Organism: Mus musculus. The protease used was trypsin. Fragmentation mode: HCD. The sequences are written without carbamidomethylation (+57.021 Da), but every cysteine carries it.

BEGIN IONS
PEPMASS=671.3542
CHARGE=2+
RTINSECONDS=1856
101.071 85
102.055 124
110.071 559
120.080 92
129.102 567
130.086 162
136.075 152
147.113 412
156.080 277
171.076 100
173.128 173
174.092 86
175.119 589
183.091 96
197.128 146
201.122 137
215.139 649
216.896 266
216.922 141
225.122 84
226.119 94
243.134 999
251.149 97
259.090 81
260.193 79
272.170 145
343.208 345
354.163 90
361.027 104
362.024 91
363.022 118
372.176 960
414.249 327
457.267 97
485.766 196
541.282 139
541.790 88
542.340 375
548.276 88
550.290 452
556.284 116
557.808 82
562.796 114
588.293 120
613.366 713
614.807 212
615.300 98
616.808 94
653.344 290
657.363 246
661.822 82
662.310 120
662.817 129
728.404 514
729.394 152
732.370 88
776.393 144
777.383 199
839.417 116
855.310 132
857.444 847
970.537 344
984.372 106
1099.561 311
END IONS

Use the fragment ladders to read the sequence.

Precursor (2+) at m/z 671.3542: neutral mass 1340.694 Da.

Stepping through the y ions from the C-terminus, beginning from water plus a proton (19.018):
y1 175.119: +156.101 = R
y3 343.208: +168.089 = perhaps A + P (order unknown)
y4 414.249: +71.041 = A
y5 542.340: +128.091 = K
y6 657.363: +115.023 = D
y7 728.404: +71.041 = A
y8 857.444: +129.040 = E
y9 970.537: +113.093 = L/I
y10 1099.561: +129.024 = E
Going from the last y ion to the whole peptide (MH+): 242.14 = perhaps E + L/I, or K + N (order unknown)

b ions, from the N-terminus, starting at a proton (1.007):
b2 243.134: +242.127 = perhaps E + L/I, or K + N (order unknown)
b3 372.176: +129.042 = E

What the steps support is <242.127>ELEADKA<168.089>R; they leave the rest open. I and L are not distinguished.

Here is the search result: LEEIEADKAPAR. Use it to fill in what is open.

242.127 Da is LE, whose residues add up to 242.127.
168.089 Da is PA, whose residues add up to 168.090.
The peptide's calculated mass is 1340.694 Da.

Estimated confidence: near certain
Fragment assignments:
m/z 175.119: y1
m/z 343.208: y3
m/z 414.249: y4
m/z 542.340: y5
m/z 657.363: y6
m/z 728.404: y7
m/z 857.444: y8
m/z 970.537: y9
m/z 485.766: y9++
m/z 1099.561: y10
m/z 550.290: y10++
m/z 614.807: y11++
m/z 243.134: b2
m/z 372.176: b3
m/z 541.282: y10-H2O++
m/z 225.122: b2-H2O
m/z 354.163: b3-H2O
m/z 215.139: a2
m/z 259.090: int. EE
m/z 102.055: imm(E)